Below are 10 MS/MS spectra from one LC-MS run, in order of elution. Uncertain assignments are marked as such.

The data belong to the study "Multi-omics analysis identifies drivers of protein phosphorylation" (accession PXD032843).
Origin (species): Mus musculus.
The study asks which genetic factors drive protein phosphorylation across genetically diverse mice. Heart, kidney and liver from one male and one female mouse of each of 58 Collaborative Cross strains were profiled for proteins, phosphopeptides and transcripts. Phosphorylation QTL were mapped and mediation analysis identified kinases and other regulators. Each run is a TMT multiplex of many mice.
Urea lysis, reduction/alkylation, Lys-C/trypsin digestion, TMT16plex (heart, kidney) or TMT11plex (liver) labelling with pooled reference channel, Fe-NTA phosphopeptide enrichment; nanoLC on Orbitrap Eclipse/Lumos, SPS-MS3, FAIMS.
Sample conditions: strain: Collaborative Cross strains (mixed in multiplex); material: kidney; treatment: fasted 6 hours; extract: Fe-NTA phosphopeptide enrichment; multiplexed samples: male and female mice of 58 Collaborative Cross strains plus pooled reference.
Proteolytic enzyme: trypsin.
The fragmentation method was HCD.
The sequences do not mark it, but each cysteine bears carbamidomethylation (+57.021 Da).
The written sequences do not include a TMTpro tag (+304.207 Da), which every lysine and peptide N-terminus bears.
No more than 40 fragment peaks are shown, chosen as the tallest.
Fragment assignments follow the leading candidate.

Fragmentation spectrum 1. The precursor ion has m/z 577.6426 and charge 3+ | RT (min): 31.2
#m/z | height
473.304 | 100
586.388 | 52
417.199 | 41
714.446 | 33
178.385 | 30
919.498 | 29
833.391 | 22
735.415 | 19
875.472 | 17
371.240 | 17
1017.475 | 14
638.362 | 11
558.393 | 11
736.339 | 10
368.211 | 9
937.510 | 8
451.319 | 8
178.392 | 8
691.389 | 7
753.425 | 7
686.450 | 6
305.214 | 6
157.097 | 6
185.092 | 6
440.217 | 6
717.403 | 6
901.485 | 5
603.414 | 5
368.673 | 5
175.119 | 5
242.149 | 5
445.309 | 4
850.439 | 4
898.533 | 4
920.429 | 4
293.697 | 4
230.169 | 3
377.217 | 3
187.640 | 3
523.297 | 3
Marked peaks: 175.119 = y_1 +R, 371.240 = y_3 +PV, 736.339 = y_6 +PTS[Phospho], 368.673 = y_6^2, 833.391 = y_7 +P, 417.199 = y_7^2, 920.429 = y_8 +S, 1017.475 = y_9 +P, 473.304 = b_2 +PA, 586.388 = b_3 +L, 714.446 = b_4 +Q, 898.533 = b_6 +PS, 638.362 = y_6-98, 735.415 = y_7-98, 368.211 = y_7-98^2, 919.498 = y_9-98, 445.309 = a_2, 558.393 = a_3, 686.450 = a_4, 157.097 = PS-28 internal, 185.092 = PS internal, 242.149 = LQ internal, 305.214 = tag ion
Matches:
  PALQPSPPTS[Phospho]PVR (0.95)
  PALQPSPPT[Phospho]SPVR (0.05)
Chemical formula: C68[13C]7H125N18[15N]2O24P

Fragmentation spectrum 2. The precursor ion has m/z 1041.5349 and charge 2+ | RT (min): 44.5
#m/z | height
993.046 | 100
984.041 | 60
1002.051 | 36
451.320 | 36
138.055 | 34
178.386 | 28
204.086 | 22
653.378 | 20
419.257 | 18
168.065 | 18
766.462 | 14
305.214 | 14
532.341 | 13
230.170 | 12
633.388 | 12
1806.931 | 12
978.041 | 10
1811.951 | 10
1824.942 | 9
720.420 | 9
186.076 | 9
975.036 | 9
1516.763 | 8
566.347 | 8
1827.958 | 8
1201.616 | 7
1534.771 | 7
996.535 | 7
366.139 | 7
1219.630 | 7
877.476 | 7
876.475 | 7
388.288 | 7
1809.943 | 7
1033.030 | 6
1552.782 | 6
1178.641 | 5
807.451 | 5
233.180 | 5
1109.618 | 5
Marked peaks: 451.320 = y_1 +K, 566.347 = y_2 +D, 653.378 = y_3 +S, 766.462 = y_4 +I, 419.257 = b_1 +N, 532.341 = b_2 +L, 633.388 = b_3 +T, 720.420 = b_4 +S, 807.451 = b_5 +S, 876.475 = b_6-98, 305.214 = tag ion, 877.476 = b_6-98 M+1
Matches:
  NLTSSS[Phospho]LNDISDK (0.90)
  NLTSS[Phospho]SLNDISDK (0.10)
Chemical formula: C72[13C]14H147N18[15N]4O34P | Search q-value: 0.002

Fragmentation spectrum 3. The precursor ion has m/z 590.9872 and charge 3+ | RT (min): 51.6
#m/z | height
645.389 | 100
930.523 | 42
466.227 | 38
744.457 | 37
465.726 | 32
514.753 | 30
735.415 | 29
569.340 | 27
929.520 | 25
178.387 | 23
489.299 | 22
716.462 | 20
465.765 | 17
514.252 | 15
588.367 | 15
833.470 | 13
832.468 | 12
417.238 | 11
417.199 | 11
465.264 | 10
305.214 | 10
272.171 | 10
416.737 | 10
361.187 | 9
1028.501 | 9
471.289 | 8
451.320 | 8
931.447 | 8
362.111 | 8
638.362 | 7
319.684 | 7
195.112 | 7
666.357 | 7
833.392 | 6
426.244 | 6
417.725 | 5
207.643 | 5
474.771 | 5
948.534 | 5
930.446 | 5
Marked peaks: 272.171 = y_2 +PR, 569.340 = y_5 +PSL, 833.392 = y_7 +PS[Phospho], 417.199 = y_7^2, 930.446 = y_8 +P, 465.726 = y_8^2, 514.252 = y_9^2 +P, 489.299 = b_2 +PS, 588.367 = b_3 +V, 645.389 = b_4 +G, 744.457 = b_5 +V, 638.362 = y_6-98, 319.684 = y_6-98^2, 735.415 = y_7-98, 832.468 = y_8-98, 416.737 = y_8-98^2, 929.520 = y_9-98, 465.264 = y_9-98^2, 471.289 = b_2-18, 716.462 = a_5, 195.112 = PP internal, 362.111 = PPS[Phospho] internal, 305.214 = tag ion, 466.227 = y_8^2 M+1
Matches:
  PSVGVPPPS[Phospho]PSLPR (0.95)
Chemical formula: C71[13C]7H129N18[15N]2O24P | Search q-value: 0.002

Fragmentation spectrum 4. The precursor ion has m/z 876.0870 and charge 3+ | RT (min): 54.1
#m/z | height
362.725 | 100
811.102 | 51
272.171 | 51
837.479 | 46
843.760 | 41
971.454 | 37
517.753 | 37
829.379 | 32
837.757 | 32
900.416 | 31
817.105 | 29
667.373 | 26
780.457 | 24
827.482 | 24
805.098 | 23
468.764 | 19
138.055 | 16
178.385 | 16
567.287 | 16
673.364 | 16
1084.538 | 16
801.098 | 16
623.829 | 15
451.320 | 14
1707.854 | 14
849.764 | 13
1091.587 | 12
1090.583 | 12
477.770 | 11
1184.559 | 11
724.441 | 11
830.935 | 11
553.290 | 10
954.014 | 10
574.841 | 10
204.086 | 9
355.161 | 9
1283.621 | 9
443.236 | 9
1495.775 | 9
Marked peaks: 272.171 = y_2 +PR, 443.236 = y_5 +GGG, 829.379 = y_9, 900.416 = y_10 +A, 971.454 = y_11 +A, 1084.538 = y_12 +L, 667.373 = b_3 +YAQ, 780.457 = b_4 +L, 837.479 = b_5 +G, 1090.583 = b_8-98, 355.161 = PEQ internal, 1091.587 = b_8-98 M+1
Matches:
  YAQLGPSS[Phospho]PEQLAAGAEEGGGPR (0.70)
  YAQLGPS[Phospho]SPEQLAAGAEEGGGPR (0.20)

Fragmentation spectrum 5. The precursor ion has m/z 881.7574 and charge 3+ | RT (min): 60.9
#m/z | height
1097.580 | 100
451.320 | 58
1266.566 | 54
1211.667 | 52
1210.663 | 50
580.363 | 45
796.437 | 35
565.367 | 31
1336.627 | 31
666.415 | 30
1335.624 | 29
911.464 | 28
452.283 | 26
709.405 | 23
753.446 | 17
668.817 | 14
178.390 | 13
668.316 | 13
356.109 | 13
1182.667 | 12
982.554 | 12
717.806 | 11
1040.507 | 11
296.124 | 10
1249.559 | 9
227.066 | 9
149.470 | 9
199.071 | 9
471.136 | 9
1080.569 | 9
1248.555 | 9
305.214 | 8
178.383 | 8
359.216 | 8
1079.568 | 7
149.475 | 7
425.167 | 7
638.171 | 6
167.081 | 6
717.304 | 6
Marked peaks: 451.320 = y_1 +K, 580.363 = y_2 +E, 709.405 = y_3 +E, 796.437 = y_4 +S, 911.464 = y_5 +D, 1040.507 = y_6 +E, 717.304 = y_9^2 +PS[Phospho]E, 452.283 = b_1 +F, 565.367 = b_2 +L, 666.415 = b_3 +T, 753.446 = b_4 +S, 982.554 = b_6 +QT, 1097.580 = b_7 +D, 1210.663 = b_8 +L, 1335.624 = y_9-98, 668.316 = y_9-98^2, 1079.568 = b_7-18, 1182.667 = a_8, 638.171 = PS[Phospho]EED internal, 305.214 = tag ion, 668.817 = y_9-98^2 M+1, 1080.569 = b_7-18 M+1, 1211.667 = b_8 M+1, 1336.627 = y_9-98 M+1
Matches:
  FLTSQTDLPS[Phospho]EEDSEEK (0.99)
Chemical formula: C98[13C]14H178N21[15N]4O45P | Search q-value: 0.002 | Specificity: one end was not made by the enzyme

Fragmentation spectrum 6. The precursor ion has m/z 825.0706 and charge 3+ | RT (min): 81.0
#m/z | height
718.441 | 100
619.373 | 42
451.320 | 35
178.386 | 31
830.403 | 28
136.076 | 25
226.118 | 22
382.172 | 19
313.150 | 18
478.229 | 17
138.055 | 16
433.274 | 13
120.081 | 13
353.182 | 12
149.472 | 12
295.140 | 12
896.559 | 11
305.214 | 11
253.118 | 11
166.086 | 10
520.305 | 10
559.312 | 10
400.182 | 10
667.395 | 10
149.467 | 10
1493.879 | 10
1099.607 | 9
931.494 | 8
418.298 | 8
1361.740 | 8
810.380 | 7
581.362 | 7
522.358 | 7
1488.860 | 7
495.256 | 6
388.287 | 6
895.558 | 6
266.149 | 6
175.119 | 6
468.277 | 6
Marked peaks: 166.086 = y_1 +F, 253.118 = y_2 +S, 478.229 = y_4 +PQ, 830.403 = y_8, 433.274 = b_1 +Q, 520.305 = b_2 +S, 619.373 = b_3 +V, 718.441 = b_4 +V, 1361.740 = b_10, 1099.607 = b_8-18, 226.118 = PQ internal, 266.149 = PPA internal, 295.140 = PSQ-18 internal, 313.150 = PSQ internal, 353.182 = PPAS internal, 400.182 = PSQS internal, 120.081 = immonium F, 305.214 = tag ion
Matches:
  QSVVPSQSLMTT[Phospho]PPASPQSF (0.60)
  QSVVPSQSLMTTPPAS[Phospho]PQSF (0.15)
  QSVVPSQSLMT[Phospho]TPPASPQSF (0.05)

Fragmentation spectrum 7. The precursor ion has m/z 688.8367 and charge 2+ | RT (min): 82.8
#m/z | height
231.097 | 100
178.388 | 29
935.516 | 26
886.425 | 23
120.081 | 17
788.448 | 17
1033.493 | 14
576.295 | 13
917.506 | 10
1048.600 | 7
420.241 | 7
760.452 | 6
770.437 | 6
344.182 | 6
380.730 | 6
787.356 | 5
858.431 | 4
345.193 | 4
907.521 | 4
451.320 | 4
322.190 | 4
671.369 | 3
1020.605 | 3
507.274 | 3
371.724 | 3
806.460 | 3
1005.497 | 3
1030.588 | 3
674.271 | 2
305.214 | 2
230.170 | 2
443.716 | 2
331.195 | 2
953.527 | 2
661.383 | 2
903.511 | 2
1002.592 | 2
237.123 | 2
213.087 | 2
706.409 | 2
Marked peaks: 231.097 = y_2 +PD, 344.182 = y_3 +L, 420.241 = b_1 +D, 507.274 = b_2 +S, 674.271 = b_3 +S[Phospho], 787.356 = b_4 +L, 886.425 = b_5 +V, 1033.493 = b_6 +F, 213.087 = y_2-18, 576.295 = b_3-98, 788.448 = b_5-98, 935.516 = b_6-98, 1048.600 = b_7-98, 858.431 = a_5, 1005.497 = a_6, 120.081 = immonium F, 305.214 = tag ion
Matches:
  DSS[Phospho]LVFLPD (0.95)
Chemical formula: C53[13C]7H95N10[15N]2O22P | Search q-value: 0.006 | Specificity: one end was not made by the enzyme

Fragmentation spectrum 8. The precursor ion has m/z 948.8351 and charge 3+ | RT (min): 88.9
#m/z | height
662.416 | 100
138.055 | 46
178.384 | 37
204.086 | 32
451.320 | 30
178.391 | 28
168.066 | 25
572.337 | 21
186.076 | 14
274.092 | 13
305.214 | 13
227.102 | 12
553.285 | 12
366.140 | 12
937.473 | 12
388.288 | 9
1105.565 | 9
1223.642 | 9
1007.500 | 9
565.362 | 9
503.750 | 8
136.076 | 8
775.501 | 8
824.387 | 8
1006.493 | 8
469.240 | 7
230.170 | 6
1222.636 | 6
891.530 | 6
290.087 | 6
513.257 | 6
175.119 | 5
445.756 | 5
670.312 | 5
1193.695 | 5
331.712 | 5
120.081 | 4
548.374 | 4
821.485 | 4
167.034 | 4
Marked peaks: 451.320 = y_1 +K, 565.362 = y_2 +N, 662.416 = y_3 +P, 331.712 = y_3^2, 775.501 = y_4 +I, 670.312 = b_3 +PST[Phospho], 824.387 = b_5 +PG, 937.473 = b_6 +L, 1222.636 = b_9 +SVV, 572.337 = b_3-98, 1006.493 = b_7-18, 1105.565 = b_8-18, 305.214 = tag ion, 1007.500 = b_7-18 M+1, 1223.642 = b_9 M+1
Matches:
  PST[Phospho]PGLSVVSGISATSEDIPNK (0.60)
  PS[Phospho]TPGLSVVSGISATSEDIPNK (0.30)

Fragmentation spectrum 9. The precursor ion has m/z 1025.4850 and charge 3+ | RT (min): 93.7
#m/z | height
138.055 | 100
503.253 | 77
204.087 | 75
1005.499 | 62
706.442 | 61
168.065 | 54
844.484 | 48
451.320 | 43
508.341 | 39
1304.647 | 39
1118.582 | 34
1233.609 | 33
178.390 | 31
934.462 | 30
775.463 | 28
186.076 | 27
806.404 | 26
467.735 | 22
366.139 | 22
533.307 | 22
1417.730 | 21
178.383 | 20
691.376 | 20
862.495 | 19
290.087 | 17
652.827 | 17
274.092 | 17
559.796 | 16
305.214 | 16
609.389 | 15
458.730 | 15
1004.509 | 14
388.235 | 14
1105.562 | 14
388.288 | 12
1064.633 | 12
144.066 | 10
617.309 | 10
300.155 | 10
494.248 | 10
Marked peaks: 451.320 = y_1 +K, 508.341 = y_2 +G, 609.389 = y_3 +T, 706.442 = y_4 +P, 533.307 = b_2 +PM, 691.376 = b_4 +GT, 806.404 = b_5 +D, 934.462 = b_6 +Q, 1005.499 = b_7 +A, 1118.582 = b_8 +I, 1233.609 = b_9 +D, 1304.647 = b_10 +A, 1417.730 = b_11 +L, 775.463 = y_5-98, 388.235 = y_5-98^2, 862.495 = y_6-98, 300.155 = AID internal, 305.214 = tag ion
Matches:
  PMGTDQAIDALSSDFTCSS[Phospho]PTGK (0.95)
Chemical formula: C114[13C]14H207N28[15N]4O48PS2 | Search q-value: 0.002

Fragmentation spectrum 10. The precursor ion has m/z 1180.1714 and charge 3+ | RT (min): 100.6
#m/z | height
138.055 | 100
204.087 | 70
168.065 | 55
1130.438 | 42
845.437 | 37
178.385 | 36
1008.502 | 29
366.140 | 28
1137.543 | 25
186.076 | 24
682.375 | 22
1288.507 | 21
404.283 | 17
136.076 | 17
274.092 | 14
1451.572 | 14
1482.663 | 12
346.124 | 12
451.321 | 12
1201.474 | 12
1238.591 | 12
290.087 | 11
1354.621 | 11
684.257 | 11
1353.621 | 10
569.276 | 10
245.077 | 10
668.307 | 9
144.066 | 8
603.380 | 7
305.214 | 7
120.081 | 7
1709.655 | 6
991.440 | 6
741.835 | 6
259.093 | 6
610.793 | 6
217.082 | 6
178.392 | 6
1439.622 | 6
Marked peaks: 684.257 = y_7, 1130.438 = y_11, 1201.474 = y_12 +A, 1288.507 = y_13 +S, 1451.572 = y_14 +Y, 1709.655 = y_16 +EE, 404.283 = b_1 +V, 682.375 = b_3 +YD, 845.437 = b_4 +Y, 1008.502 = b_5 +Y, 1137.543 = b_6 +E, 1238.591 = b_7 +T, 1353.621 = b_8 +D, 1482.663 = b_9 +E, 346.124 = ETD internal, 120.081 = immonium F, 136.076 = immonium Y, 305.214 = tag ion, 1354.621 = b_8 M+1
Matches:
  VYDYYETDEFTVEEYSAPFSDGSEQGNA, carrying a sodium ion in place of a proton (+21.982 Da) at an undetermined site (0.90)